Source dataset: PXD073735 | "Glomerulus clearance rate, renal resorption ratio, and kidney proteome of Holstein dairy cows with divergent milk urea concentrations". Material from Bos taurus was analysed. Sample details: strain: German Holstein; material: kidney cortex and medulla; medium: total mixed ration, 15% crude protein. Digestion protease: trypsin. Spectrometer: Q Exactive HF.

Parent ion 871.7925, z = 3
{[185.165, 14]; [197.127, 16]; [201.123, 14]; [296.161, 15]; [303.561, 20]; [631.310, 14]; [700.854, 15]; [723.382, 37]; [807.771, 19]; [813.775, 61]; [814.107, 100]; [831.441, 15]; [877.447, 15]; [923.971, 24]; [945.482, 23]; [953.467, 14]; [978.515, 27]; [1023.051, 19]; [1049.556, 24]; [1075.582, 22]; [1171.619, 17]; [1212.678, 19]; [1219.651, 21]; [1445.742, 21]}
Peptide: SSPPTVVVSGIGSPEGIAFDWINKR
Assignment confidence: 90%
Elemental formula: C118H185N31O36 | Mass error: -1.6 ppm | Backbone bonds with an ion: 8 of 24 | Protein match: Low-density lipoprotein receptor-related protein 2 (LRP2, F1N6H1) | Residues: 2451-2475 | Organism: Bos taurus
Marked peaks: {"int PPT": 296.161, "y12(2+)": 723.382, "y6": 831.441, "y17(2+)": 923.971, "y7": 978.515, "y19(2+)": 1023.051, "y8": 1049.556, "y22(2+)": 1171.619, "y10": 1219.651, "y12": 1445.742}